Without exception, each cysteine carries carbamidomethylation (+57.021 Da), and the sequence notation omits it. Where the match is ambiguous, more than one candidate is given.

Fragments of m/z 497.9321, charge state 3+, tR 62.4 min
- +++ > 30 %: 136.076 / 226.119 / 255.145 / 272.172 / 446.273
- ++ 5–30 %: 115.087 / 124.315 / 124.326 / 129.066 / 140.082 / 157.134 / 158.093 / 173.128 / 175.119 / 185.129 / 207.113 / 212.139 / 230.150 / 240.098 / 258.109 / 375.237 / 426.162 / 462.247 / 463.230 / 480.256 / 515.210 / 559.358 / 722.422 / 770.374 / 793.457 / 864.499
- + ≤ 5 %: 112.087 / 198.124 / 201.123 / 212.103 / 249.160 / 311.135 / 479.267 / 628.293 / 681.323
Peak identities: 175.119 = y1+, 375.237 = y3+, 446.273 = y4+, 559.358 = y5+, 722.422 = y6+, 793.457 = y7+, 864.499 = y8+, 258.109 = b2+, 515.210 = b5+, 628.293 = b6+, 770.374 = b8+, 158.093 = y1-NH3+, 240.098 = b2-H2O+, 311.135 = b3-H2O+, 426.162 = b4-H2O+, 681.323 = b7-H2O+, 157.134 = internal-AI-CO, 173.128 = internal-SI-CO, 185.129 = internal-AI, 201.123 = internal-SI, 112.087 = R-NH3 immonium, 136.076 = Y immonium
Hits:
1. EQADAIAAYLASIR, probability 99%
Molecular formula: C65H106N18O22 | Explained intensity: 46% | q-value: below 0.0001 | From protein: Type 1 glutamine amidotransferase domain-containing protein (OGH68_33940, A0ABY6IG60) | Species: Streptomyces peucetius | Neutral mass: 1490.774 Da

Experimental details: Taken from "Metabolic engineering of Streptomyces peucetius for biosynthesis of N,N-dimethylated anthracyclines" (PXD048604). This sample is of Streptomyces peucetius subsp. caesius origin. The proteins underwent trypsin digestion. Tandem mass spectra were obtained on Q Exactive HF by means of HCD fragmentation.